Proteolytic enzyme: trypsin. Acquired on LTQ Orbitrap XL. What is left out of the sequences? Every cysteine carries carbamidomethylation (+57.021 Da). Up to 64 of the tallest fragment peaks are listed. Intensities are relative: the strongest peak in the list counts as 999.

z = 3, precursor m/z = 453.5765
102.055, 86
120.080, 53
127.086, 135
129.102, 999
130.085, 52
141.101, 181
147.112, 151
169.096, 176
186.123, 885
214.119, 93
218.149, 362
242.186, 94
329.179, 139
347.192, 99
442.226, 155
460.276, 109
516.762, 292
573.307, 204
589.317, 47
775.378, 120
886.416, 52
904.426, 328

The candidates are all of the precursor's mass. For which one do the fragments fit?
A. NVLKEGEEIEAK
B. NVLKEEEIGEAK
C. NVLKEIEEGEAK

Answer: A
Count the b and y ions that match: 10 for A, 8 for B and 8 for C.

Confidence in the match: 0.99
Peak assignments:
- y1-H2O+, 129.102
- a2+, 186.123
- y2+, 218.149
- y8+, 904.426
- y9++, 516.762
- y10++, 573.307
- y1+, 147.112
- y3-H2O+, 329.179
- y7+, 775.378
- y4+, 460.276
- y3+, 347.192
- int LK, 242.186
- b2+, 214.119
- immonium E, 102.055
- y8-H2O+, 886.416
- y1-NH3+, 130.085
- y5+, 589.317